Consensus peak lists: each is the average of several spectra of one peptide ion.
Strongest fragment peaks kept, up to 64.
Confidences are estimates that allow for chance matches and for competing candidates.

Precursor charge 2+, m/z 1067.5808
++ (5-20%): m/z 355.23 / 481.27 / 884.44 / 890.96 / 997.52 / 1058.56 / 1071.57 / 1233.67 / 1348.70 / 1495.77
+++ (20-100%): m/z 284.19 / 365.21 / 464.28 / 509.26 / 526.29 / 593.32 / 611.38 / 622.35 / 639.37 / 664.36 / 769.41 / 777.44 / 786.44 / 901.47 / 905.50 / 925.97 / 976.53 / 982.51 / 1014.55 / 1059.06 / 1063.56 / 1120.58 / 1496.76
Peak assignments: [(639.37, "b7"), (622.35, "b7-NH3"), (1120.58, "y11"), (509.26, "b6-NH3"), (526.29, "b6"), (1014.55, "b10"), (365.21, "y3"), (664.36, "y6"), (464.28, "y4"), (901.47, "b9"), (786.44, "b8"), (611.38, "a7"), (593.32, "y5"), (769.41, "b8-NH3"), (1059.06, "precursor-NH3^2"), (777.44, "y7"), (1063.56, "y10"), (905.50, "y8"), (976.53, "y9"), (982.51, "y19^2"), (925.97, "y18^2"), (284.19, "b3"), (1496.76, "y14 M+1"), (1233.67, "y12"), (355.23, "b4"), (997.52, "b10-NH3"), (1348.70, "y13"), (1495.77, "y14"), (1058.56, "precursor-H2O^2"), (884.44, "b9-NH3"), (1071.57, "b11")]
Sequence: GILAGNIFDLGSAQLAEVFAK
Estimated confidence: 0.99
Mods: none
Share of listed intensity explained: 97%
Backbone bonds with an ion: 16 of 20
Order taken from the database: G1-I2, G5-N6, F19-K21

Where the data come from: The analysed material came from Zea mays. The fragments were produced by CID.